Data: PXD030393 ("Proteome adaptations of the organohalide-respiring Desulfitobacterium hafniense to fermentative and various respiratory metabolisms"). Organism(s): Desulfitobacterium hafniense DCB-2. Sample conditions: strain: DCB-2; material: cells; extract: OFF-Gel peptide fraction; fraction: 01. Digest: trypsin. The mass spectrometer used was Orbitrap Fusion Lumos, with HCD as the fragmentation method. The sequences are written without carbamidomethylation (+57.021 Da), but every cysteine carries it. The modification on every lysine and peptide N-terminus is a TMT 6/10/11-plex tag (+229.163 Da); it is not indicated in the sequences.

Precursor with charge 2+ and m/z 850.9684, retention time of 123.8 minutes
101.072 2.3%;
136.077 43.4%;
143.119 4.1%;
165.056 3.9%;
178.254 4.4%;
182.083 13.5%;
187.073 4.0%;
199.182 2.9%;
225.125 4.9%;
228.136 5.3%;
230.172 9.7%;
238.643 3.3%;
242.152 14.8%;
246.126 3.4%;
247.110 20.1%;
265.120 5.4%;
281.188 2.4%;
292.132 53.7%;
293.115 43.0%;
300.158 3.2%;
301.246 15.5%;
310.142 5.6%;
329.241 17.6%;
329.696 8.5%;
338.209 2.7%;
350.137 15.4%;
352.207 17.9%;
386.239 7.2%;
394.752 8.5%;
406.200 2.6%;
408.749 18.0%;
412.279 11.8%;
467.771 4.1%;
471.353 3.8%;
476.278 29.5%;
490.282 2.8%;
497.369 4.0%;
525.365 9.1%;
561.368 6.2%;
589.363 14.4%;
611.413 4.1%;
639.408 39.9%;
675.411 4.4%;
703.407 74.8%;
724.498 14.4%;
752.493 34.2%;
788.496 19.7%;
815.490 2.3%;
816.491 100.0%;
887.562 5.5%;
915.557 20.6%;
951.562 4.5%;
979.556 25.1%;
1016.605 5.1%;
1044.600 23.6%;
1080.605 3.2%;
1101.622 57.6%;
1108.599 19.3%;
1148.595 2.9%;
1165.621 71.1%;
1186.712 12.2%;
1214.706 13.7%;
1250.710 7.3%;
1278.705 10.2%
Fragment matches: 182.083 -> y1 +Y, 310.142 -> y2 +Q, 329.241 -> b1 +V, 476.278 -> b2 +M(ox), 589.363 -> b3 +I, 703.407 -> b4 +N, 816.491 -> b5 +I, 979.556 -> b6 +Y, 1108.599 -> b7 +E, 1165.621 -> b8 +G, 1278.705 -> b9 +L, 292.132 -> y2-H2O, 293.115 -> y2-NH3, 406.200 -> y3-NH3, 412.279 -> b2-CH4SO, 525.365 -> b3-CH4SO, 639.408 -> b4-CH4SO, 752.493 -> b5-CH4SO, 915.557 -> b6-CH4SO, 1044.600 -> b7-CH4SO, 1101.622 -> b8-CH4SO, 1148.595 -> b8-NH3, 1214.706 -> b9-CH4SO, 301.246 -> a1, 561.368 -> a3, 675.411 -> a4, 788.496 -> a5, 951.562 -> a6, 1080.605 -> a7, 1250.710 -> a9, 187.073 -> int EG, 228.136 -> int IN, 242.152 -> int LQ, 300.158 -> int EGL, 350.137 -> int YEG, 101.072 -> imm Q, 136.077 -> imm Y, 230.172 -> cleaved tag
Candidate: VM(ox)INIYEGLLQY
Posterior probability: 99%
PTMs: oxidation on M2; Elemental formula: C76[13C]4H126N15[15N]O22S; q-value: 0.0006; Protein match: 4-phytase (Dhaf_0453, B8G1Z7); Peptide ends: one end was not made by the enzyme; Residues the ladder does not order: none